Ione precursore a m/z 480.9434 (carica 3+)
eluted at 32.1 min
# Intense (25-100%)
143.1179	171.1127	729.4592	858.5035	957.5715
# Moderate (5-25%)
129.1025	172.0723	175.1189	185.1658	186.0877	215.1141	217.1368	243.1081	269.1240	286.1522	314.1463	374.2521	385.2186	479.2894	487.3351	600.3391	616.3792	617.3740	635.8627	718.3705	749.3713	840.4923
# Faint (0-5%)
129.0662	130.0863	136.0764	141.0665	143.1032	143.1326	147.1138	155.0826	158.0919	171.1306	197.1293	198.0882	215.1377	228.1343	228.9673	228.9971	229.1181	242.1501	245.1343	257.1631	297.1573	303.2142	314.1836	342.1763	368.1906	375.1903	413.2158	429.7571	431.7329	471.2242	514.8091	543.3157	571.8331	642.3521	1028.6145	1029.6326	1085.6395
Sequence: AVAGGGAVEIEIAKR (99%)
Theoretical neutral mass: 1439.8096 Da
Precursor error: -0.9 ppm
Intensity explained: 71%
Bond coverage: 13 of 14
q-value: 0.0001
Observed mass: 1439.808 Da
Order taken from the database: A1-V2
Fragment annotation: internal AG 129.0662, a2+ 143.1179, y1-NH3+ 158.0919, b2+ 171.1127, internal GGG 172.0723, y1+ 175.1189, internal AGG 186.0877, internal VAG 228.1343, internal VE 229.1181, b3+ 242.1501, internal AGGG 243.1081, y2+ 303.2142, y3+ 374.2521, a6+ 385.2186, b6+ 413.2158, y7++ 429.7571, y8++ 479.2894, y4+ 487.3351, y9++ 514.8091, y10++ 543.3157, y11++ 571.8331, y12++ 600.3391, y5+ 616.3792, y13++ 635.8627, y6+ 729.4592, y7-H2O+ 840.4923, y7+ 858.5035, y8+ 957.5715, y9+ 1028.6145, y10+ 1085.6395

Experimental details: Experimental condition: organism: Metallosphaera javensis; material: whole cells; treatment: none (host monoculture). Protease for the digest: trypsin. Instrument and fragmentation method: Orbitrap Exploris 480, HCD.